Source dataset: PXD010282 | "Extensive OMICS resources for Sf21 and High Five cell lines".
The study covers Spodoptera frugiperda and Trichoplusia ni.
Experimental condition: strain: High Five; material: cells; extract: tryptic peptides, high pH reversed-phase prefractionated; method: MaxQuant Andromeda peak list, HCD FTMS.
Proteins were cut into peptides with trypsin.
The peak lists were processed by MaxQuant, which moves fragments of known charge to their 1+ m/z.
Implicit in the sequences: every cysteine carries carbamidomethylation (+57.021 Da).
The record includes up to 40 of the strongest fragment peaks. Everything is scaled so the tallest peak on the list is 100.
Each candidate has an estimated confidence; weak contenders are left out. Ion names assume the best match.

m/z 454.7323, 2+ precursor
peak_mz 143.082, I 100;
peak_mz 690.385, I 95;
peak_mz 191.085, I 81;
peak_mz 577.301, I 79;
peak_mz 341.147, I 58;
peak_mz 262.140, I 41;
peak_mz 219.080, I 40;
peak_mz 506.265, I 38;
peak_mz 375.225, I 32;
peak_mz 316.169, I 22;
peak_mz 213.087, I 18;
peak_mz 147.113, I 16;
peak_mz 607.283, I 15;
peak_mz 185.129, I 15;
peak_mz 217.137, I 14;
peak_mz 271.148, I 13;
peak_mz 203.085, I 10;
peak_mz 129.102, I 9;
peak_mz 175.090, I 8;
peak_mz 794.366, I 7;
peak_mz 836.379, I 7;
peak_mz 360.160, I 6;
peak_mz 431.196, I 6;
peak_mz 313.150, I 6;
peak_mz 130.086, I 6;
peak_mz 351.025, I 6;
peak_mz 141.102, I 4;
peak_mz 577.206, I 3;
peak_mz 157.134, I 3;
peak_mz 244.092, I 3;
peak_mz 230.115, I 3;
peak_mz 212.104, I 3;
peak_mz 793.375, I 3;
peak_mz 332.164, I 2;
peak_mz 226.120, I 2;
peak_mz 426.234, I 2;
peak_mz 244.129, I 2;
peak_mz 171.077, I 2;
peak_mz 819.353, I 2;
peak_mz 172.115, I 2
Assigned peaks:
147.113 y1 +K
262.140 y2 +D
375.225 y3 +L
506.265 y4 +M
577.301 y5 +A
690.385 y6 +I
219.080 b2 +SM
332.164 b3 +I
129.102 y1-H2O
130.086 y1-NH3
244.129 y2-H2O
191.085 a2
157.134 internal IA-CO
175.090 internal AM-CO
185.129 internal IA
203.085 internal AM
316.169 internal MIA
360.160 internal MLD
431.196 internal AMLD
Best hit: SMIAMLDK
Est. probability: 99%
Also possible: n/a
Chemical formula: C38H69N9O12S2
Calculated monoisotopic mass: 907.4507 Da
Mass error: -0.7 ppm
Intensity explained: 65%
Cleavages seen: 6 of 7
Precursor neutral mass: 907.450 Da
Order taken from the database: S1-M2